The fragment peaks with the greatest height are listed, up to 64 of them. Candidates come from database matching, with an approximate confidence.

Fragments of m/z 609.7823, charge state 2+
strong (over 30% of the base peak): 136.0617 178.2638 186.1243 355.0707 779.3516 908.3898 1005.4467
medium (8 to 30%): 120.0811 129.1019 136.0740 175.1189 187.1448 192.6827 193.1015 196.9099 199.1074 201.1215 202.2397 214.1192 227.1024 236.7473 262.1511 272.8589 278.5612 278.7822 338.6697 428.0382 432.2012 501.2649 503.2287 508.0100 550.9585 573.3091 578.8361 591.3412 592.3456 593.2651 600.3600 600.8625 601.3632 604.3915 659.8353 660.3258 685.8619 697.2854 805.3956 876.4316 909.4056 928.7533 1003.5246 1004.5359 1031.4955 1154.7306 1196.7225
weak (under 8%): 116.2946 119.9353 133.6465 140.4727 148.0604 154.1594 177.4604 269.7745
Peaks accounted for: 175.1189 = y1; 186.1243 = a2; 214.1192 = b2; 262.1511 = y2; 503.2287 = y8++; 593.2651 = y5; 779.3516 = y6; 908.3898 = y7; 1005.4467 = y8
Ranking:
* NVPEWVCESR (very high, 99%)
Modifications: none
Elemental formula: C52H79N15O17S
Precursor mass error: +0.1 ppm
Backbone bonds with an ion: 6 of 9
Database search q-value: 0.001
Observed mass: 1217.550 Da

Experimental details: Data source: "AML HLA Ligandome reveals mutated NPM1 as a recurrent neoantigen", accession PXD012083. The sample originates from Homo sapiens. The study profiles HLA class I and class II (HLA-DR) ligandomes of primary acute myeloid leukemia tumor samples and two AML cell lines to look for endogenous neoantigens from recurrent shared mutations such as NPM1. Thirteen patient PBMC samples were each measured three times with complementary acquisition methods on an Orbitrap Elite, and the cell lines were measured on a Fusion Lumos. Sample details: clinical group: acute myeloid leukemia; extract: HLA-bound peptides (immunoprecipitation). Note that the peptides were measured with no protease digestion. Ions fragmented via HCD.